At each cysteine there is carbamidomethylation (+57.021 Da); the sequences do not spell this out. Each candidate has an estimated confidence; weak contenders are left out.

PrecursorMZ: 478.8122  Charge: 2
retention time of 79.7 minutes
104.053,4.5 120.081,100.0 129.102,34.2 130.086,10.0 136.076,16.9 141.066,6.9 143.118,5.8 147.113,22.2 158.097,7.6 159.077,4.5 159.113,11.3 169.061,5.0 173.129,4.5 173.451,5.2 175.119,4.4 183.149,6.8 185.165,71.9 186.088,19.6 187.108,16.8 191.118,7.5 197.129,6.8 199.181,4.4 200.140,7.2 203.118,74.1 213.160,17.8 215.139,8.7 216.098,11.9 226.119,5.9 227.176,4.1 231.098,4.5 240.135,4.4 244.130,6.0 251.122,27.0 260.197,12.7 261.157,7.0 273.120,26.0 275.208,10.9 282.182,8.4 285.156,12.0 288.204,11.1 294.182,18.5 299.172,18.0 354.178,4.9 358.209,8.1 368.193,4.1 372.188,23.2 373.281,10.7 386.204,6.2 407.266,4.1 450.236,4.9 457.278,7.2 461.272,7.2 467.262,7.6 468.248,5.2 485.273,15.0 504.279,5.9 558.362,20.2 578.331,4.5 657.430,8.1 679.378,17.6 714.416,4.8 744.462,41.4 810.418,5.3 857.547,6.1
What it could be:
1) VLSVGQIIK (99%)
PTMs: none; Theoretical neutral mass: 955.6066 Da; Precursor neutral mass: 955.610 Da; Stretches of unproven order: G5-Q6
Identified fragments: 129.102 y1-H2O | 130.086 y1-NH3 | 147.113 y1 | 185.165 a2 | 213.160 b2 | 226.119 internal SVG-H2O | 244.130 internal SVG | 260.197 y2 | 282.182 b3-H2O | 285.156 internal VGQ | 299.172 internal GQI | 372.188 internal SVGQ | 373.281 y3 | 558.362 y5 | 657.430 y6 | 744.462 y7 | 857.547 y8
Further peaks fit a co-eluting peptide: FMTGNIFK (2+, m/z 479.25): 294.182 y2 | 407.266 y3 | 578.331 y5 | 679.378 y6 | 810.418 y7

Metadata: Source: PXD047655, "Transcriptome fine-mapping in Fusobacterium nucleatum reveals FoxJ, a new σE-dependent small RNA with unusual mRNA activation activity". The specimen is from Fusobacterium nucleatum subsp. nucleatum ATCC 23726. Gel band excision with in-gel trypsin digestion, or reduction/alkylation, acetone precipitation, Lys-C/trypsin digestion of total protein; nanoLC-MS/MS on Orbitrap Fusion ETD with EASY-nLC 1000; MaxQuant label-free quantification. Conditions of this sample: strain: ATCC 23726; material: cells; genome: NZ_CP028109.1. The digest was prepared with trypsin. How were the spectra acquired? On Orbitrap Fusion, using HCD.